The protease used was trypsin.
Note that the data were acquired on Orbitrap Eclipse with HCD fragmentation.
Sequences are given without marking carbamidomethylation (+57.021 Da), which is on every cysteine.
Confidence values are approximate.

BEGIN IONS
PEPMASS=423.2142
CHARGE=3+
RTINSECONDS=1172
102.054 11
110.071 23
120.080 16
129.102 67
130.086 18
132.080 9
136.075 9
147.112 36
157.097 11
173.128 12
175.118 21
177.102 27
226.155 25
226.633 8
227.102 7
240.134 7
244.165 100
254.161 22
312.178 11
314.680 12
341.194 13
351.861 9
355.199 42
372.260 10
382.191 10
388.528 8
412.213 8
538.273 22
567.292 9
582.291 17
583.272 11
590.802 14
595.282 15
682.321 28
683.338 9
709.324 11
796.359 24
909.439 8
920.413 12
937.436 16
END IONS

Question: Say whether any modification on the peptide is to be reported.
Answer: None to report.

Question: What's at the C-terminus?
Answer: Lysine, i.e. K.

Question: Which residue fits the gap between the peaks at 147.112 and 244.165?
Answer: Delta = 97.053; match: proline (P) (residue mass 97.053).

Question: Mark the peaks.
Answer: 102.054 (Imm-E), 129.102 (y1-H2O), 130.086 (y1-NH3), 147.112 (y1), 157.097 (a2), 226.155 (y2-H2O), 227.102 (internal PE), 244.165 (y2), 254.161 (internal PR), 341.194 (b3), 355.199 (y3-H2O), 567.292 (b5), 582.291 (y10-NH3++), 590.802 (y10++), 595.282 (internal PRPED), 682.321 (b6), 683.338 (y6-H2O), 709.324 (internal PRPEDN), 796.359 (b7), 909.439 (y8-H2O)

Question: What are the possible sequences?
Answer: SPRPEDNVEPK
Estimated probability: 99%
Could also be: none found

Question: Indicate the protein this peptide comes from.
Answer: Protein Shroom2 (Shroom2, A2ALU4), residues 285 to 295.

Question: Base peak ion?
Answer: m/z 244.165 is due to y2, that is, the last 2 residues (PK), charge 1+.

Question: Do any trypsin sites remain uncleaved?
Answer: It has none.